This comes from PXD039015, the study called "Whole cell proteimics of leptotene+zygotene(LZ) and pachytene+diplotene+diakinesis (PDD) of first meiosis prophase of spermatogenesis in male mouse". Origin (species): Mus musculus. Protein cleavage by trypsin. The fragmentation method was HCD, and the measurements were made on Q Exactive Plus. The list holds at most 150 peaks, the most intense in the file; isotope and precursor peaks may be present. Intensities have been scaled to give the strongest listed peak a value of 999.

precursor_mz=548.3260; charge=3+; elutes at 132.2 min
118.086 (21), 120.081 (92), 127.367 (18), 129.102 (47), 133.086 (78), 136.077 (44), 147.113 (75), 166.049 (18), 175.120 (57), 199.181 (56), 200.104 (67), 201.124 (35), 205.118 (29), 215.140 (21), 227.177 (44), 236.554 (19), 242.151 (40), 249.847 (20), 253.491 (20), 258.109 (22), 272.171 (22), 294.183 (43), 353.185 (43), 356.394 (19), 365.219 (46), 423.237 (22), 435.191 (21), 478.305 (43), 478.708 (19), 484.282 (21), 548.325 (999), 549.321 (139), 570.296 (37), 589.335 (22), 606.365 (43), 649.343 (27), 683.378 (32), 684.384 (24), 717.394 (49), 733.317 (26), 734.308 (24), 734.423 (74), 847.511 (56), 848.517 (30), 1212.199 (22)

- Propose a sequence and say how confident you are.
  AQLQELLLQQIAFK [secure]

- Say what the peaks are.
  120.08 immonium F, 129.10 y1-H2O, 147.11 y1, 199.18 int. LL-CO, 200.10 b2, 227.18 int. LL, 242.15 int. QL, 258.11 int. QE, 294.18 y2, 365.22 y3, 423.24 b4-H2O, 478.31 y4, 484.28 int. LQEL, 548.33 precursor+++, 570.30 b5, 589.34 y5-NH3, 606.37 y5, 683.38 b6, 684.38 b6 iso1, 717.39 y6-NH3, 734.42 y6, 847.51 y7, 848.52 y7 iso1

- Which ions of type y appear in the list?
  y1, y2, y3, y4, y5, y6 and y7.